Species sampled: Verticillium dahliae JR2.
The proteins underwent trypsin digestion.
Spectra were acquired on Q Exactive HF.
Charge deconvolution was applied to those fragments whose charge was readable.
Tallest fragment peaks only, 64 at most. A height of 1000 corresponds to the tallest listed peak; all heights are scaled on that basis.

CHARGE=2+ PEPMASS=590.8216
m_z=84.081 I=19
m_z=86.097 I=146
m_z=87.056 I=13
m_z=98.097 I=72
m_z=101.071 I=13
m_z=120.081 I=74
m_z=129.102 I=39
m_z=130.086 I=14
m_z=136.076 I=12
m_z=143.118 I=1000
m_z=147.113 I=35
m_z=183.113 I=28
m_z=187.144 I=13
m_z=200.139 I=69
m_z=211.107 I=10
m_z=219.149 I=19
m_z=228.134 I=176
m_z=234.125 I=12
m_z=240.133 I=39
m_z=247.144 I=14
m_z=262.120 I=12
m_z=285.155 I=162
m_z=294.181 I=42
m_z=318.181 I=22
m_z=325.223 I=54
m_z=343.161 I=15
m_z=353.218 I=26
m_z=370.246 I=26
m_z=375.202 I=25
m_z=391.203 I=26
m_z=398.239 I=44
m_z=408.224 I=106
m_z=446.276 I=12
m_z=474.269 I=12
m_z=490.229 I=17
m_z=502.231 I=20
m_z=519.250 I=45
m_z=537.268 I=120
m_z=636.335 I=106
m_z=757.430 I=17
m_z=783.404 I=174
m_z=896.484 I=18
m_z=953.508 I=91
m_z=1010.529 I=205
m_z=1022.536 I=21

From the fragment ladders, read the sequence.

The precursor ion at m/z 590.8216 carries charge 2+, so its neutral mass is 1179.629 Da.

y-ion series, C-terminus onward, starting at 19.018 (water plus a proton):
y1 147.113: +128.095 = K
y2 294.181: +147.068 = F
y3 408.224: +114.043 = N
y4 537.268: +129.044 = E
y5 636.335: +99.067 = V
y6 783.404: +147.069 = F
y7 896.484: +113.080 = L/I
y8 953.508: +57.024 = G
y9 1010.529: +57.021 = G
Going from the last y ion to the whole peptide (MH+): 170.11 = L/I with the terminal +57.02

b ions read from the N-terminal end; the starting point is a proton (1.007):
b2 228.134: +227.127 = a gap consistent with A + R, or L/I + N, or Q + V
b3 285.155: +57.021 = G
b4 398.239: +113.084 = L/I

Match = (cam)-LGGLFVENFK, mass (calc.) = 1179.629 Da. The steps do not tell L from I, so the letters chosen there are not shown by the ladders.

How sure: highly likely, 85%
Fragment annotation:
- 84.081: immonium K-NH3
- 86.097: immonium L/I
- 87.056: immonium N
- 120.081: immonium F
- 129.102: y1-H2O
- 130.086: y1-NH3
- 143.118: a1
- 147.113: y1
- 200.139: a2
- 219.149: int. FV-CO
- 228.134: b2
- 234.125: int. NF-CO
- 247.144: int. FV
- 262.120: int. NF
- 285.155: b3
- 294.181: y2
- 318.181: int. GLF
- 343.161: int. VEN
- 370.246: a4
- 375.202: int. GGLF
- 398.239: b4
- 408.224: y3
- 490.229: int. FVEN
- 519.250: y4-H2O
- 537.268: y4
- 636.335: y5
- 783.404: y6
- 896.484: y7
- 953.508: y8
- 1010.529: y9